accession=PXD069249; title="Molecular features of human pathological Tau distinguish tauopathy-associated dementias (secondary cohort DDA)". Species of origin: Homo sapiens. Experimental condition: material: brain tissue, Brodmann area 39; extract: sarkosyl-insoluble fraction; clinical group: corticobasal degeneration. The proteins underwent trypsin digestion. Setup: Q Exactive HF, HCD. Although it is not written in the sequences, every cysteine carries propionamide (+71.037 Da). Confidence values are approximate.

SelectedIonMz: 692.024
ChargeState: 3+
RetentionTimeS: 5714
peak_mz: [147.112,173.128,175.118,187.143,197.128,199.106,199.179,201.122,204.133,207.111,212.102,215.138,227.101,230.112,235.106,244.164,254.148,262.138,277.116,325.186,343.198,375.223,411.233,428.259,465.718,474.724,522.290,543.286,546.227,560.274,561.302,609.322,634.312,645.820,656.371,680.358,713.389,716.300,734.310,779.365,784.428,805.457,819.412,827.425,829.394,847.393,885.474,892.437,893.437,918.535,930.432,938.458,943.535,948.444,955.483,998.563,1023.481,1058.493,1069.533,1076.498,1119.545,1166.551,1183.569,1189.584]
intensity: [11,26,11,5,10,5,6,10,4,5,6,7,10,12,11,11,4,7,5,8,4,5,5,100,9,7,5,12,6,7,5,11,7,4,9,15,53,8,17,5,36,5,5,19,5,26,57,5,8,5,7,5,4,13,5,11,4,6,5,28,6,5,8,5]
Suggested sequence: KACGDSTLTQITAGLDPVGR, probability 99%
Mods: only the fixed ones; Cleavages seen: 12 of 19; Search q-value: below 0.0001; Organism: Homo sapiens; Observed mass: 2073.050 Da; Residues the ladder does not order: K1-D5, S6-T7, P17-G19
Fragment ions:
175.118	y1
187.143	int(TL-CO)
197.128	int(PV)
212.102	int(TQ-H2O)
215.138	int(TL)
230.112	int(TQ)
254.148	int(PVG)
325.186	int(LTQ-H2O)
343.198	int(LTQ)
411.233	y4-NH3
428.259	y4
465.718	b9-H2O 2+
474.724	b9 2+
543.286	y5
546.227	b5
645.820	b12 2+
656.371	y6
713.389	y7
716.300	b7-H2O
734.310	b7
784.428	y8
847.393	b8
885.474	y9
930.432	b9-H2O
948.444	b9
998.563	y10
1058.493	b10-H2O
1076.498	b10
1189.584	b11
Likely also present: SLNNQFASFIDK [z=2] - y1 147.112, b2 201.122, y2 262.138, y3 375.223, y4 522.290, y5 609.322, y6 680.358, y7 827.425, y8 955.483, y9 1069.533, y10 1183.569